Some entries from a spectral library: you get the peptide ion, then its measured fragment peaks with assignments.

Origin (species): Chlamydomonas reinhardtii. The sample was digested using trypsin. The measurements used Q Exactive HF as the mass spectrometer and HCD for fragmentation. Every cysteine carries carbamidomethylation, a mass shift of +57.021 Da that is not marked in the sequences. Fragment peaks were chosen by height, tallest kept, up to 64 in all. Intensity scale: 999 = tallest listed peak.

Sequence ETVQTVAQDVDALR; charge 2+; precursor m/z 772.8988
101.072|93 "Imm-Q"
120.081|149
127.039|117
129.102|270
130.086|151
131.070|137
131.081|95
136.076|260
141.066|78
145.050|112
147.101|999
147.113|280
149.081|256
157.097|92
159.076|182
159.090|113
175.120|252 "y1"
183.065|145
212.103|263
213.087|128 "b2-H2O"
219.087|106
221.138|89
225.044|83
228.134|84
229.118|75
231.098|69 "b2"
239.094|116
246.181|119
265.118|89
272.171|70
288.203|69 "y2"
291.144|77
311.136|77
312.156|87 "b3-H2O"
331.197|82
347.167|82
360.228|90
474.262|78 "y4"
507.297|234
523.256|75
573.330|95 "y5"
617.340|75
620.374|117
688.367|118 "y6"
718.376|94
725.416|69
756.356|111
792.421|85
806.442|68
816.414|71 "y7"
824.445|77
863.464|132
887.461|336 "y8"
888.452|109
928.527|231
964.510|140
986.521|170 "y9"
987.540|70
1015.547|126
1087.561|129 "y10"
1089.560|89
1098.567|87
1126.562|94
1127.560|104
Confidence: 99%